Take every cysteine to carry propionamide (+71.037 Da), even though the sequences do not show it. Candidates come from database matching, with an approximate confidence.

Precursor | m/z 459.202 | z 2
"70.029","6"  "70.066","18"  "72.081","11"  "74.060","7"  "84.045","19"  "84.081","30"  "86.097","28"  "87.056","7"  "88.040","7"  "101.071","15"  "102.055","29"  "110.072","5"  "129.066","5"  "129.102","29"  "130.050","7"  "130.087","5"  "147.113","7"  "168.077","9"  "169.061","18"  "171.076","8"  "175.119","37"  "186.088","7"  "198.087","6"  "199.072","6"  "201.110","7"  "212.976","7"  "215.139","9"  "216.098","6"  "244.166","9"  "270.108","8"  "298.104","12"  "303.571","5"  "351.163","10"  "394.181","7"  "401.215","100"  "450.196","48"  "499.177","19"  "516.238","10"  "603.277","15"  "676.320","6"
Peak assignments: 175.119: y1 | 401.215: y3 | 516.238: y4 | 603.277: y5 | 186.088: b2 | 168.077: b2-H2O | 169.061: b2-NH3 | 298.104: b3-NH3 | 499.177: b5-H2O | 101.071: a1 | 450.196: precursor-H2O^2+ | 70.066: imm P | 84.045: imm E-H2O | 88.040: imm D | 102.055: imm E
Suggested sequence: QGESDPER
Match probability: 99%
Other contenders: none found
Chemical formula: C35H56N12O17 | Theoretical neutral mass: 916.3886 Da | Explained intensity: 60% | Backbone bonds with an ion: 5 of 7 | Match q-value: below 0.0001 | Protein: Cullin-3 (CUL3, A0AAA9T669) | Measured neutral mass: 916.389 Da

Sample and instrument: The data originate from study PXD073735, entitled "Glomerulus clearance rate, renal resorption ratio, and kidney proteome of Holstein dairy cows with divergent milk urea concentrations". The sample under study is from Bos taurus. Sample details: strain: German Holstein; material: kidney cortex and medulla; medium: total mixed ration, 15% crude protein. The peptides result from digestion with trypsin. Acquisition was done on Q Exactive HF.